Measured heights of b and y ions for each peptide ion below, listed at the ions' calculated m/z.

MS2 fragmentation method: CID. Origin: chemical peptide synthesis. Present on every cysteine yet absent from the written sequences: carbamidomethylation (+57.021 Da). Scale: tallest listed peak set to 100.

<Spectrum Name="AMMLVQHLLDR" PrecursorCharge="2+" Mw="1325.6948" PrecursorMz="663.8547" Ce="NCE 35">
<mz_values>203.085 290.146 327.190 334.125 391.219 403.230 406.201 440.754 447.209 462.743 497.296 516.314 519.285 546.278 562.816 576.799 628.336 653.373 674.336 781.432 811.395 880.500 924.479 993.584 1037.563 1124.625 1152.590</mz_values>
<intensity_values>5.0 9.0 1.0 27.0 2.0 20.0 1.0 12.0 23.0 2.0 33.0 36.0 9.0 15.0 62.0 4.0 72.0 48.0 3.0 100.0 16.0 76.0 22.0 30.0 11.0 18.0 28.0</intensity_values>
<assignment>"b2" "y2" "y5++" "b3" "y6++" "y3" "b7++" "y7++" "b4" "b8++" "y8++" "y4" "b9++" "b5" "y9++" "b10++" "y10++" "y5" "b6" "y6" "b7" "y7" "b8" "y8" "b9" "y9" "b10"</assignment>
</Spectrum>

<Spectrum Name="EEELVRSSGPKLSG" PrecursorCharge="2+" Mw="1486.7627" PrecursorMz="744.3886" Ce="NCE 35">
<mz_values>259.092 276.155 388.135 404.250 494.241 501.219 542.767 550.825 558.325 600.288 606.815 615.346 645.357 663.357 679.867 706.873 732.389 756.389 843.421 888.490 930.453 987.474 1084.527 1100.642 1212.622 1229.685 1358.727</mz_values>
<intensity_values>2.0 5.0 4.0 6.0 1.0 9.0 2.0 6.0 6.0 2.0 14.0 18.0 16.0 100.0 33.0 24.0 4.0 6.0 6.0 15.0 14.0 27.0 3.0 4.0 11.0 2.0 1.0</intensity_values>
<assignment>"b2" "y3" "b3" "y4" "b9++" "b4" "b10++" "y11++" "y6" "b5" "b11++" "y12++" "y7" "b12++" "y13++" "b13++" "y8" "b6" "b7" "y9" "b8" "b9" "b10" "y11" "b11" "y12" "y13"</assignment>
</Spectrum>

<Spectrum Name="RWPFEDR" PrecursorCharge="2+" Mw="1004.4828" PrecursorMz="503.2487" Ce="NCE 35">
<mz_values>175.119 283.632 290.146 343.188 419.188 440.240 566.257 587.309 663.310 716.352 831.378 849.389</mz_values>
<intensity_values>43.0 4.0 77.0 13.0 1.0 1.0 2.0 11.0 32.0 100.0 80.0 37.0</intensity_values>
<assignment>"y1" "y4++" "y2" "b2" "y3" "b3" "y4" "b4" "y5" "b5" "b6" "y6"</assignment>
</Spectrum>

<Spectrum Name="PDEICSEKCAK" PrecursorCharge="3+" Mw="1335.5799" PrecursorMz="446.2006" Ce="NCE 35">
<mz_values>147.113 213.087 218.150 253.641 342.130 361.679 378.181 441.694 455.214 498.236 506.276 560.226 562.757 595.744 615.244 620.271 635.318 722.350 882.381</mz_values>
<intensity_values>2.0 7.0 1.0 2.0 6.0 3.0 6.0 2.0 5.0 19.0 7.0 4.0 39.0 6.0 2.0 100.0 3.0 5.0 3.0</intensity_values>
<assignment>"y1" "b2" "y2" "y4++" "b3" "y6++" "y3" "y7++" "b4" "y8++" "y4" "b9++" "y9++" "b10++" "b5" "y10++" "y5" "y6" "y7"</assignment>
</Spectrum>

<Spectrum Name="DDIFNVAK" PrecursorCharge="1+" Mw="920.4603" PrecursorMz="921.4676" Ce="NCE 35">
<mz_values>317.218 344.145 431.261 491.214 578.330 605.257 691.414 704.325 775.362 806.441</mz_values>
<intensity_values>5.0 13.0 16.0 8.0 21.0 23.0 100.0 71.0 20.0 33.0</intensity_values>
<assignment>"y3" "b3" "y4" "b4" "y5" "b5" "y6" "b6" "b7" "y7"</assignment>
</Spectrum>

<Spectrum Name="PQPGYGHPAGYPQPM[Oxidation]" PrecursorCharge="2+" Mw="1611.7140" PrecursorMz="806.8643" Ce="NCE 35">
<mz_values>263.106 323.171 369.172 380.193 391.165 453.217 481.728 488.217 507.229 543.256 563.259 600.278 611.786 617.271 645.782 651.281 675.815 694.309 708.302 724.341 737.337 758.338 779.339 876.392 905.426 962.448 1013.451 1070.472 1125.511 1222.564 1233.536 1290.557 1350.623 1387.610 1515.669</mz_values>
<intensity_values>46.0 3.0 1.0 2.0 2.0 4.0 2.0 25.0 1.0 4.0 9.0 2.0 3.0 5.0 2.0 8.0 23.0 86.0 2.0 15.0 39.0 32.0 10.0 41.0 10.0 13.0 2.0 10.0 95.0 5.0 2.0 3.0 100.0 88.0 5.0</intensity_values>
<assignment>"y2" "b3" "b7++" "b4" "y3" "b9++" "b10++" "y4" "y9++" "b5" "b11++" "b6" "b12++" "y11++" "y12++" "y5" "b13++" "y13++" "y6" "b14++" "b7" "y14++" "y7" "y8" "b9" "b10" "y9" "y10" "b11" "b12" "y11" "y12" "b13" "y13" "y14"</assignment>
</Spectrum>

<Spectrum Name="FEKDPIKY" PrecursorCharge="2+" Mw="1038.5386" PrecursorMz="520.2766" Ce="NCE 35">
<mz_values>182.081 260.624 277.118 310.176 365.692 382.221 405.213 423.260 429.740 446.742 617.293 635.340 730.377 763.435 858.472 892.477</mz_values>
<intensity_values>37.7 1.3 22.1 68.8 2.6 13.0 19.5 6.5 63.6 2.6 3.9 15.6 100.0 41.6 61.0 5.2</intensity_values>
<assignment>"y1" "b4++" "b2" "y2" "b6++" "y6++" "b3" "y3" "b7++" "y7++" "b5" "y5" "b6" "y6" "b7" "y7"</assignment>
</Spectrum>

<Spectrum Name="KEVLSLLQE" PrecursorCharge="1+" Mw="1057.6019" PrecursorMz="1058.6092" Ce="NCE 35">
<mz_values>357.213 470.297 557.329 589.319 670.413 702.403 783.497 801.472 911.556 930.514</mz_values>
<intensity_values>2.0 10.0 8.0 2.0 39.0 5.0 95.0 4.0 100.0 3.0</intensity_values>
<assignment>"b3" "b4" "b5" "y5" "b6" "y6" "b7" "y7" "b8" "y8"</assignment>
</Spectrum>

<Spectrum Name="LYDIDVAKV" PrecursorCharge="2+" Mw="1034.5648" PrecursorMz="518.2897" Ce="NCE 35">
<mz_values>246.181 277.155 317.218 392.182 416.287 459.750 461.748 505.266 531.314 620.293 644.398 719.361 759.425 790.398 918.493 922.488</mz_values>
<intensity_values>6.0 27.0 5.0 16.0 6.0 26.0 3.0 7.0 16.0 5.0 15.0 7.0 100.0 20.0 13.0 9.0</intensity_values>
<assignment>"y2" "b2" "y3" "b3" "y4" "b8++" "y8++" "b4" "y5" "b5" "y6" "b6" "y7" "b7" "b8" "y8"</assignment>
</Spectrum>

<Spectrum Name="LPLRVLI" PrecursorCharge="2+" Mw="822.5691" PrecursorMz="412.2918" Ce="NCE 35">
<mz_values>132.102 211.144 245.186 290.202 307.223 346.745 355.750 480.329 500.355 579.398 613.440 692.482 710.492</mz_values>
<intensity_values>4.0 7.0 4.0 3.0 2.0 34.0 100.0 2.0 3.0 7.0 21.0 22.0 13.0</intensity_values>
<assignment>"y1" "b2" "y2" "b5++" "y5++" "b6++" "y6++" "b4" "y4" "b5" "y5" "b6" "y6"</assignment>
</Spectrum>